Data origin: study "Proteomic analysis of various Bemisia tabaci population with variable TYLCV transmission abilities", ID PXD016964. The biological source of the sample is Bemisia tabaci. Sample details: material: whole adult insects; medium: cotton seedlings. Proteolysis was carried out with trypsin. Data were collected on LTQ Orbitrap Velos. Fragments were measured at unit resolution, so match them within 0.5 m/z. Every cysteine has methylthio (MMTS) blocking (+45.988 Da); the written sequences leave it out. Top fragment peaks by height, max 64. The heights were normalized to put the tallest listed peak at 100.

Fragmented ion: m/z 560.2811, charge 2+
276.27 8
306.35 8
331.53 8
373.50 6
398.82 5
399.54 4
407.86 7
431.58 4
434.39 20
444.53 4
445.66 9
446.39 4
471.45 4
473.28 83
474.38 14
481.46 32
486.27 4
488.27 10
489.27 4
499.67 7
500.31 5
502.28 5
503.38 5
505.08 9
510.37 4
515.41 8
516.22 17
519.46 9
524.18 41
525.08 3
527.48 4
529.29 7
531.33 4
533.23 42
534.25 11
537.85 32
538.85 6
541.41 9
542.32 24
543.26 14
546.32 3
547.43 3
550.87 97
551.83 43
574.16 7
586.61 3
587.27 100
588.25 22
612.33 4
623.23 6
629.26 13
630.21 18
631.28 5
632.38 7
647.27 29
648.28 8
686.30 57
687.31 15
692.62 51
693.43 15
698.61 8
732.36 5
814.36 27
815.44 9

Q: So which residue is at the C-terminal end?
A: Arginine, i.e. R.

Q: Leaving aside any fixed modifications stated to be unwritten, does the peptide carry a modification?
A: No modifications to list.

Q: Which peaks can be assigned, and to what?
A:
473.28: y4
587.27: y5 +N
686.30: y6 +V
814.36: y7 +Q
481.46: y8(2+) +F
533.23: b5
647.27: b6 +N
516.22: b5-NH3
629.26: b6-H2O
630.21: b6-NH3
474.38: y4+i
534.25: b5+i
588.25: y5+i
631.28: b6-NH3+i
648.28: b6+i
687.31: y6+i
815.44: y7+i

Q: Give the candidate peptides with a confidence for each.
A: TGFQVNPNSR - 99%

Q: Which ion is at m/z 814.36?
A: Assignment for m/z 814.36: y7, i.e. the last 7 residues (QVNPNSR), charge 1+.

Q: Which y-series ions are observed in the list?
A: y4, y5, y6, y7 and y8.